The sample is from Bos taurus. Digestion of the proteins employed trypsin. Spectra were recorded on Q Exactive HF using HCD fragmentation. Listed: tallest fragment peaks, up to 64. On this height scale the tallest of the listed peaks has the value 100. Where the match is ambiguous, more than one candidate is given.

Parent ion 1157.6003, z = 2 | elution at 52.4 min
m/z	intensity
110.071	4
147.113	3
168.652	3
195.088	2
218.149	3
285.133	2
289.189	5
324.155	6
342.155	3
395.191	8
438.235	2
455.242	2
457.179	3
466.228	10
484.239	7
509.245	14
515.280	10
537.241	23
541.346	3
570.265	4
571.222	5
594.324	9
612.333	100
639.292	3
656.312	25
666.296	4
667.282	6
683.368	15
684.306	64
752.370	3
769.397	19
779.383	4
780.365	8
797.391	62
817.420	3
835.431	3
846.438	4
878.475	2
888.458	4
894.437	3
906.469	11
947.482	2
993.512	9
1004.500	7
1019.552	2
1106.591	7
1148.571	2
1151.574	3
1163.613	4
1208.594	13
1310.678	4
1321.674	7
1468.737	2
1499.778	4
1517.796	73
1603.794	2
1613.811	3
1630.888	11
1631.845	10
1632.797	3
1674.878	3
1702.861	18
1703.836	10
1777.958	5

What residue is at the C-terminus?
Lysine, symbol K.

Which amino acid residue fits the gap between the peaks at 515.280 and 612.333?
The separation is 97.053, consistent with proline (P) at residue mass 97.053.

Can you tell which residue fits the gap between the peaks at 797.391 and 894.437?
The gap is 97.046, which matches proline (P), residue mass 97.053.

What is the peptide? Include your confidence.
LNDGHFIPVLGFGTYAPPEAAK (almost certain)

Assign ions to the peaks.
612.33 is y6, 1517.80 is y15, 684.31 is b6, 797.39 is b7, 656.31 is a6, 537.24 is b5, 769.40 is a7, 1702.86 is b16, 683.37 is y7, 509.25 is a5, 1208.59 is y12, 1630.89 is y16, 515.28 is y5, 1631.85 is b15, 466.23 is internal-PPEAA, 594.32 is y6-18, 993.51 is b9, 780.37 is b7-17, 395.19 is internal-APPE, 1004.50 is y10, 1106.59 is b10, 1321.67 is y13, 667.28 is b6-17, 324.16 is internal-PPE, 1777.96 is y17, 289.19 is y3, 666.30 is b6-18, 846.44 is y8, 110.07 is Imm-H, 1310.68 is b12, 1163.61 is b11, 779.38 is b7-18, 1499.78 is y15-18, 1151.57 is y11, 342.16 is internal-GHF, 457.18 is internal-DGHF, 218.15 is y2, 147.11 is y1, 1613.81 is b15-18, 894.44 is b8, 195.09 is internal-GH, 455.24 is internal-GHFI, 947.48 is y9, 285.13 is internal-HF, 1468.74 is b14, 1148.57 is p-18^2+

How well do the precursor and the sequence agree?
The calculated value is m/z 1157.5970, and the resulting error is +2.9 ppm.

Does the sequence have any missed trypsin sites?
Missed sites: 0.

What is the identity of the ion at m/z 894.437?
The ion b8 gives the peak at m/z 894.437; it corresponds to the first 8 residues (LNDGHFIP), charge 1+.